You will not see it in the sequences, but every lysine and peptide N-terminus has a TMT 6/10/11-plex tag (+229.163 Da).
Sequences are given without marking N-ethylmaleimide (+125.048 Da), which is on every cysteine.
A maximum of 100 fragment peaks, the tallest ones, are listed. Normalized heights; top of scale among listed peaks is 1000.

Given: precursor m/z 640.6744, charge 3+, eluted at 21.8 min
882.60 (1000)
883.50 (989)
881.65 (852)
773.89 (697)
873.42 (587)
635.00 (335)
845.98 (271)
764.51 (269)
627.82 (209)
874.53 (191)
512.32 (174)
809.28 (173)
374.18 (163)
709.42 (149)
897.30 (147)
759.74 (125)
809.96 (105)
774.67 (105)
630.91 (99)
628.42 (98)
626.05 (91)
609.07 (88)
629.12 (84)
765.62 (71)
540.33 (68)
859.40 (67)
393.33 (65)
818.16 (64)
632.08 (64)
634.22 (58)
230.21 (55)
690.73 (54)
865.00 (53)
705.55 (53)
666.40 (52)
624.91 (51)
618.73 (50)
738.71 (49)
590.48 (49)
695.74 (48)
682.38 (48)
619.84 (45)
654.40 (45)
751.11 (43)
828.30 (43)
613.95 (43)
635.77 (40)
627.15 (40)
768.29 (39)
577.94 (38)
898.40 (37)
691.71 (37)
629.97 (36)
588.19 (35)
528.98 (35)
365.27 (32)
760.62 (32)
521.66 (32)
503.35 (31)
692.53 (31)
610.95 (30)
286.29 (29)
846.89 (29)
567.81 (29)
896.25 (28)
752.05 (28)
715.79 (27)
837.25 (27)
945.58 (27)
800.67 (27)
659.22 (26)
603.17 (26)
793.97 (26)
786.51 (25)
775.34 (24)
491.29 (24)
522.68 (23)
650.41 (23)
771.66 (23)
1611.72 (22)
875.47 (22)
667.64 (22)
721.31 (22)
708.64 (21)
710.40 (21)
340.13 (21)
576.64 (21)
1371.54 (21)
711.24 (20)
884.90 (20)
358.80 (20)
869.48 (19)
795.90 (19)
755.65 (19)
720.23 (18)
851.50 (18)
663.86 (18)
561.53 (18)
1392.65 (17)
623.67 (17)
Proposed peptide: YFNNEKYEAQR
Est. probability: 99%
Mods: only the fixed ones; Chemical formula: C81[13C]8H132N20[15N]2O25; Theoretical neutral mass: 1918.9943 Da; Share of listed intensity explained: 34%; Observed mass: 1919.001 Da
Labelled peaks: 773.89 b8++, 873.42 b10++, 635.00 parent-H2O+++, 764.51 y10++, 627.82 b6++, 512.32 y6++ or a2, 809.28 b9++, 374.18 y3, 709.42 b7++, 897.30 b5, 540.33 b2, 393.33 b1, 666.40 y5, 654.40 b3, 768.29 b4, 898.40 b5 isotope, 365.27 a1

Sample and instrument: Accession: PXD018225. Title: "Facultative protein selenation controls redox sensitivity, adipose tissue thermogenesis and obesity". Species sampled: Mus musculus. Proteolytic enzyme: trypsin. Tandem mass spectra were obtained on LTQ Orbitrap Velos by means of CID fragmentation. Fragment masses are of low resolution, good to about 0.5 m/z.